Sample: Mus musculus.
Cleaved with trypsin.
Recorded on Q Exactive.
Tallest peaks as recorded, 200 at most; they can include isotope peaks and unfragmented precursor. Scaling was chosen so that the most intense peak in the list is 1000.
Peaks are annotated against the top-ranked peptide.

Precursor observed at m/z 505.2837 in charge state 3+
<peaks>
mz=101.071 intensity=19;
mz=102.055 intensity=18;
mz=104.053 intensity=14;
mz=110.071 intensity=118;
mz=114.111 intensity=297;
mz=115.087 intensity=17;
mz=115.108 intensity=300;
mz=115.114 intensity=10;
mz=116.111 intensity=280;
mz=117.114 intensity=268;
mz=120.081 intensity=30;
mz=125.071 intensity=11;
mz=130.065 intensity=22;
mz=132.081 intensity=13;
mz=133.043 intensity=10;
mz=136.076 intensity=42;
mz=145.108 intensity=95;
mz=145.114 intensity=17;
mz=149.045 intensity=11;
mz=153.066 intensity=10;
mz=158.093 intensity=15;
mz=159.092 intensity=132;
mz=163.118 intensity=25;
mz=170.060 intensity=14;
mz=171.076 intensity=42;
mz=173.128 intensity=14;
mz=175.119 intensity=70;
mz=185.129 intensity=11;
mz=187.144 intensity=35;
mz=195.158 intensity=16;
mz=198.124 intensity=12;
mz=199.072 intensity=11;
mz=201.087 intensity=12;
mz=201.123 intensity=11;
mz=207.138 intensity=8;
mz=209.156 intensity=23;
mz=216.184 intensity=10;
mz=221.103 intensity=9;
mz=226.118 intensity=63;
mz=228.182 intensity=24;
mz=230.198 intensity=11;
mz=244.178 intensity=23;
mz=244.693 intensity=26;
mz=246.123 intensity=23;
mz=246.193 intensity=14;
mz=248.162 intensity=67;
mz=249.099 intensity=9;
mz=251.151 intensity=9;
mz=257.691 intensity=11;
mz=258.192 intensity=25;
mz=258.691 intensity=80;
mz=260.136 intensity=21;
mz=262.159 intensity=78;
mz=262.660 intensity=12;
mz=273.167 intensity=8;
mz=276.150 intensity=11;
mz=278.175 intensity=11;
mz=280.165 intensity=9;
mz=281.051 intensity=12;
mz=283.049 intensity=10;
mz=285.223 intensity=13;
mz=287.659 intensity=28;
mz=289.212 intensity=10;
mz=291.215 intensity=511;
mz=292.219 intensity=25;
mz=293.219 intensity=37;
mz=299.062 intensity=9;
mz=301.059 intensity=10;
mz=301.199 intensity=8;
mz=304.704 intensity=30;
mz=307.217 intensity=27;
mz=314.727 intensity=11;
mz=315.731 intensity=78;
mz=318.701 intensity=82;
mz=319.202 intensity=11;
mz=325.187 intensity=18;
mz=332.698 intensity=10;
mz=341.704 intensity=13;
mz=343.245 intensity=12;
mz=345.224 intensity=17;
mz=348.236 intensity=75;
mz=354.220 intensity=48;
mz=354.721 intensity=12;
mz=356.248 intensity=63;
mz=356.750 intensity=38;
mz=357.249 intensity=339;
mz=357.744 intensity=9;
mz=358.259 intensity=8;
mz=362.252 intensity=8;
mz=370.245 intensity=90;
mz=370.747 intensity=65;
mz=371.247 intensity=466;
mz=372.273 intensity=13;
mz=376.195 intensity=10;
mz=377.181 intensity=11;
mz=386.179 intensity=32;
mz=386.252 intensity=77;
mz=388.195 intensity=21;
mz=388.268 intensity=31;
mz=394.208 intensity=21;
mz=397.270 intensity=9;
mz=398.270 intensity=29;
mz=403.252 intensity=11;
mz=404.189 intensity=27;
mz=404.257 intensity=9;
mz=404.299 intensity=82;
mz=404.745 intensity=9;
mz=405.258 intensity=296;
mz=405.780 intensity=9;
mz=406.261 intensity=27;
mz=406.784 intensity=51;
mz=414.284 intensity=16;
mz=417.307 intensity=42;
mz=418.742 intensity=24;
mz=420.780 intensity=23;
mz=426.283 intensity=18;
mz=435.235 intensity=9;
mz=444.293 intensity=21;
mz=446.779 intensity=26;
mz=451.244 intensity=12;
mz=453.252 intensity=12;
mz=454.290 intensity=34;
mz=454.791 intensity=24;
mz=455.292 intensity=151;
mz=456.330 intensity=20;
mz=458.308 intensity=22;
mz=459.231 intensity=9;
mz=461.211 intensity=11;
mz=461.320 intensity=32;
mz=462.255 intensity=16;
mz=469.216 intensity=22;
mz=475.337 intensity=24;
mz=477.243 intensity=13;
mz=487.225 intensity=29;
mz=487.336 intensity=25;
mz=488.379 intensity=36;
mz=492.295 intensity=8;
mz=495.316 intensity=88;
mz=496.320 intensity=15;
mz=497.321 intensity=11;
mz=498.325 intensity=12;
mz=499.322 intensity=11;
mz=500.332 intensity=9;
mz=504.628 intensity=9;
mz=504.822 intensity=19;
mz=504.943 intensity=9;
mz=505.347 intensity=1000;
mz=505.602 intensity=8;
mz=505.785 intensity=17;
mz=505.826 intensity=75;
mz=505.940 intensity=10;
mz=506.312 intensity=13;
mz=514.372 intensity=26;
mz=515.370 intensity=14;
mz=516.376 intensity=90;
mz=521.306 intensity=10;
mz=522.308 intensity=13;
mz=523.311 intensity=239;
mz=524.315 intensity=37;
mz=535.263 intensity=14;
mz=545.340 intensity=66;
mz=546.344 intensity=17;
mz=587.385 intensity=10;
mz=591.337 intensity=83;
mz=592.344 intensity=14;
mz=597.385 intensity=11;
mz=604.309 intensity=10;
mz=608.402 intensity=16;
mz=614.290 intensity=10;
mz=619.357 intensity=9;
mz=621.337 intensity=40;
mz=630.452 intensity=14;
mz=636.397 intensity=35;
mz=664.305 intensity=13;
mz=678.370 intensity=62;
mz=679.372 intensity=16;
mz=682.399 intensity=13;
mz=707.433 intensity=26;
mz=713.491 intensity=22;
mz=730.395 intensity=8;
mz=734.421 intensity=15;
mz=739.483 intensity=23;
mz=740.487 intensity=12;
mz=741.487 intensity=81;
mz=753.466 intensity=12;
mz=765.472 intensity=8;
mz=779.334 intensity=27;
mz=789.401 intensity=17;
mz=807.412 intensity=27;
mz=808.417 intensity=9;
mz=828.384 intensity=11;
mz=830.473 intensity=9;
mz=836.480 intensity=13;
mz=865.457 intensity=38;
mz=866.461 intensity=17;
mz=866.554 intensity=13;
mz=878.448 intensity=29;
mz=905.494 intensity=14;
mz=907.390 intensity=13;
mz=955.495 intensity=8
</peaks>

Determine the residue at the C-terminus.
That is lysine (K).

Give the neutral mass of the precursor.
By the relation M = (m/z − 1.00728) × 3, M is 1512.829 Da.

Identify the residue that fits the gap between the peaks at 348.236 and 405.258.
Spacing 57.022 -> glycine (G), residue mass 57.021.

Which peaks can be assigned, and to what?
291.215 (y1 +K(itraq4)), 348.236 (y2 +G), 405.258 (y3 +G), 591.337 (y4 +W), 678.370 (y5 +S), 807.412 (y6 +E), 878.448 (y7 +A), 258.192 (b1 +(itraq4)-L), 386.252 (b2 +Q), 523.311 (b3 +H), 262.159 (b3^2+), 636.397 (b4 +L), 318.701 (b4^2+), 707.433 (b5 +A), 354.220 (b5^2+), 836.480 (b6 +E), 418.742 (b6^2+), 462.255 (b7^2+ +S), 287.659 (y4-NH3^2+), 789.401 (y6-H2O), 905.494 (b7-H2O), 453.252 (b7-H2O^2+), 230.198 (a1), 358.259 (a2), 495.316 (a3), 608.402 (a4), 101.071 (imm Q), 102.055 (imm E), 110.071 (imm H), 159.092 (imm W), 145.108 (whole tag), 114.111 (reporter ion), 115.108 (reporter ion), 115.114 (reporter ion), 116.111 (reporter ion), 117.114 (reporter ion), 262.660 (b3^2+ 13C), 292.219 (y1 13C), 319.202 (b4^2+ 13C), 354.721 (b5^2+ 13C), 406.261 (y3 13C), 496.320 (a3 13C), 524.315 (b3 13C), 592.344 (y4 13C), 679.372 (y5 13C), 808.417 (y6 13C)

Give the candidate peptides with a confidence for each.
(itraq4)-LQHLAESWGGK(itraq4), probability 99%

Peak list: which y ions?
y1, y2, y3, y4, y5, y6 and y7.

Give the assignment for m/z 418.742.
m/z 418.742 is assigned as b6^2+, that is, the first 6 residues (LQHLAE), charge 2+.

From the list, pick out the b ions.
b1, b2, b3, b4, b5, b6 and b7.

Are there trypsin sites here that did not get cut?
No missed cleavages.